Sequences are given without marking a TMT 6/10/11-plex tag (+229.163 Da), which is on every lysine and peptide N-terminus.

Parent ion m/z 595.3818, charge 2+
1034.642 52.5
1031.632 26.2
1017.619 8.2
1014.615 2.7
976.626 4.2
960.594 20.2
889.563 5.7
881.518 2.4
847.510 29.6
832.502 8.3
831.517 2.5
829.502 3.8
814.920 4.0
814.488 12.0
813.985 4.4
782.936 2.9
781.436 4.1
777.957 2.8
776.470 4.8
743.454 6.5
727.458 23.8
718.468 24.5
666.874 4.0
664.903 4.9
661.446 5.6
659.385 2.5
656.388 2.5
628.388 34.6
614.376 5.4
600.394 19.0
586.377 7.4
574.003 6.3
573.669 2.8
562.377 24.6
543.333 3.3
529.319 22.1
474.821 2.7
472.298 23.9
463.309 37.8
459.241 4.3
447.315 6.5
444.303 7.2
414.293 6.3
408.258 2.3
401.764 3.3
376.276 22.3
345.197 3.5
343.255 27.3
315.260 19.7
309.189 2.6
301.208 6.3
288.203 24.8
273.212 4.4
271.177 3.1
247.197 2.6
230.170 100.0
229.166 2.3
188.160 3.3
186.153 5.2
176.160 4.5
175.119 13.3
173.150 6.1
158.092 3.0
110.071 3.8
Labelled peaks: cleaved tag = 230.170 | a1 = 315.260 | b1 = 343.255 | y1 = 376.276 | a2 = 444.303 | y2 = 463.309 | b2 = 472.298 | b3 = 529.319 | y3 = 562.377 | p-H2O^2 = 586.377 | a4 = 600.394 | b4 = 628.388 | y4 = 661.446 | y5 = 718.468 | b5 = 727.458 | b6 = 814.488 | y6-H2O = 829.502 | y6 = 847.510
Peptide matches:
1) LEGVVSK | 99%
Modifications: only the fixed ones
Intensity explained: 59%
Bond coverage: 6 of 6
Measured neutral mass: 1188.749 Da
Residues whose order the peaks leave open: none

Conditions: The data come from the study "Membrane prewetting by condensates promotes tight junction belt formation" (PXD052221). Sample: Canis lupus familiaris. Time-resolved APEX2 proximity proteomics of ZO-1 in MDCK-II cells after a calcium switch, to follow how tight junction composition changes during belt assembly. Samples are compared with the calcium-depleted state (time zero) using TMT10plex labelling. Sample details: strain: MDCK-II. Digestion: trypsin. Instrument used: Orbitrap Fusion Lumos.